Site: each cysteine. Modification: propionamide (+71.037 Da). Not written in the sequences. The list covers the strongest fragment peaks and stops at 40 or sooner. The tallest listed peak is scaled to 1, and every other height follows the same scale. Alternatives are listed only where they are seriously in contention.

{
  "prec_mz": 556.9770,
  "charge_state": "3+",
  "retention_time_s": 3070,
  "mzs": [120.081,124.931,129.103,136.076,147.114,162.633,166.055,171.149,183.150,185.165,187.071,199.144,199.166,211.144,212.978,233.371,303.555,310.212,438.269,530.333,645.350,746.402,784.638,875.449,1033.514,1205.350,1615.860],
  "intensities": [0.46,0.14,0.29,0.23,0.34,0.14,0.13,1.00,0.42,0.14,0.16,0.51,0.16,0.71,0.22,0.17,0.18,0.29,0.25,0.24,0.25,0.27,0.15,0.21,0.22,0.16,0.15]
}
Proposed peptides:
1. VVPLVQTGETDANVVK (confidence 90%)
Modified residues: none | Chemical formula: C73H125N19O25 | Calculated monoisotopic mass: 1667.9094 Da | Error: -0.1 ppm | Intensity explained: 51% | Protein match: Corrinoid adenosyltransferase MMAB (MMAB, Q58D49) | Position in protein: 190-205 | Organism: Bos taurus | Precursor neutral mass: 1667.909 Da | Stretches of unproven order: P3-Q6, T7-G8, A12-V15
Ion assignments: 129.103 -> y1-H2O | 147.114 -> y1 | 171.149 -> a2 | 199.144 -> b2 | 310.212 -> internal VPL | 438.269 -> internal PLVQ | 530.333 -> y5 | 645.350 -> y6 | 746.402 -> y7 | 875.449 -> y8 | 1033.514 -> y10

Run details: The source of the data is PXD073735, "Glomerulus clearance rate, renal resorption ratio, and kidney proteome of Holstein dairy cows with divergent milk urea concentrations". Organism: Bos taurus. Recorded for this sample: strain: German Holstein; material: kidney cortex and medulla; medium: total mixed ration, 15% crude protein. The digesting enzyme was trypsin. Data acquired on Q Exactive HF.